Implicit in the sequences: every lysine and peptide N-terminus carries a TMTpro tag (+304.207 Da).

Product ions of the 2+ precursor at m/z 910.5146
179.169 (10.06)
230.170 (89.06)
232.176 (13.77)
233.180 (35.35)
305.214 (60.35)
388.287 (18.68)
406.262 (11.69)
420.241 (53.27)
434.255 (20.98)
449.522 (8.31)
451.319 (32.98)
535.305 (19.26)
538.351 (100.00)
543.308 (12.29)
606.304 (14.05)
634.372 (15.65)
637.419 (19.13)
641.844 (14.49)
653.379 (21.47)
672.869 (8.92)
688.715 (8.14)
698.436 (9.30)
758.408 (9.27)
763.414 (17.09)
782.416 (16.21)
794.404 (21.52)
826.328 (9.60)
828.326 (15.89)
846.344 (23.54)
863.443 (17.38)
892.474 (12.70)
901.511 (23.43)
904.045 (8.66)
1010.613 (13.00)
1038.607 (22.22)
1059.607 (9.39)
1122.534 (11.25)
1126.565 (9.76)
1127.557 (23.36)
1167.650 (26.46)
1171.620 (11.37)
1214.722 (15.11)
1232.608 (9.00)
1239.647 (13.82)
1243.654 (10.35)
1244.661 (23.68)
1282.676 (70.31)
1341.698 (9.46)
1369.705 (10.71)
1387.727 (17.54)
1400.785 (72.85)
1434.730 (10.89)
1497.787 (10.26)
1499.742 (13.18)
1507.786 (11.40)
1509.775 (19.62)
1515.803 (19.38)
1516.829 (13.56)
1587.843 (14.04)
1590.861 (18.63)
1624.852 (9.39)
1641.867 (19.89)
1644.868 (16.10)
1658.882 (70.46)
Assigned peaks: 305.21 = cleaved tag, 420.24 = b1, 451.32 = y1, 538.35 = y2, 606.30 = b3, 641.84 = b6 2+, 653.38 = y3, 782.42 = y4, 901.51 = p-H2O 2+, 1010.61 = a4, 1038.61 = b4, 1167.65 = b5, 1214.72 = y5, 1282.68 = b6, 1369.71 = b7, 1400.79 = y7
Possible identities: {"DGEKEDSK": "99%"}
Modified residues: only the fixed ones; Elemental formula: C59[13C]21H133N13[15N]6O27; Calculated mass: 1819.0145 Da; Error: +0.1 ppm; Bond coverage: 6 of 7; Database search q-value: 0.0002; Protein match: Translocation protein SEC62 (Sec62, Q8BU14); Order not shown by the fragments: G2-E3

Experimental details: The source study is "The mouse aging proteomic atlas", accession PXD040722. The sample derives from Mus musculus. Conditions of this sample: strain: C57BL/6J; genotype: wild type; mixed in run: ages 6, 15, 24 and 30 months. enzyme=trypsin. Which instrument? Orbitrap Fusion Lumos.